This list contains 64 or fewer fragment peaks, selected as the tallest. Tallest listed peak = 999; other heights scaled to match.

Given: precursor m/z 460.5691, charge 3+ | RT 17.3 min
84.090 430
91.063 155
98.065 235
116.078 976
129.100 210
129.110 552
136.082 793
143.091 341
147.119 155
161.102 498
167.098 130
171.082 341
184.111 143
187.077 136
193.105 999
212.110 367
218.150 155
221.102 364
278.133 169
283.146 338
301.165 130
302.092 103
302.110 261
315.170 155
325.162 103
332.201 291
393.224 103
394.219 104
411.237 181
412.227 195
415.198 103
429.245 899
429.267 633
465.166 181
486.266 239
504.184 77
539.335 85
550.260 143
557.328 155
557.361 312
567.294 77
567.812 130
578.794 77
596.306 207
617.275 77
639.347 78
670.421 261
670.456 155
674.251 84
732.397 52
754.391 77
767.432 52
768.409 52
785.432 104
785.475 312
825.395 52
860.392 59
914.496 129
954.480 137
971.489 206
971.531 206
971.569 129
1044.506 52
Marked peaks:
218.150: y2
315.170: y3-NH3
393.224: y7^2
411.237: y4-H2O
429.245: y4
486.266: y9^2
596.306: y11^2
670.421: y6
767.432: y7-H2O
914.496: y8
954.480: y9-NH3
971.531: y9
Proposed peptide: STGYGEDLKPNAK
P(correct): 0.99
PTMs: none; Chemical formula: C59H94N16O22; Mass error: +9.1 ppm; Share of listed intensity explained: 19%; Bonds covered: 7 of 12; Precursor neutral mass: 1378.685 Da

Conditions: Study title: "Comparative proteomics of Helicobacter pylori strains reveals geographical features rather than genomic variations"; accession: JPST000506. The sample: organism: Helicobacter pylori. Protein digestion was performed with trypsin.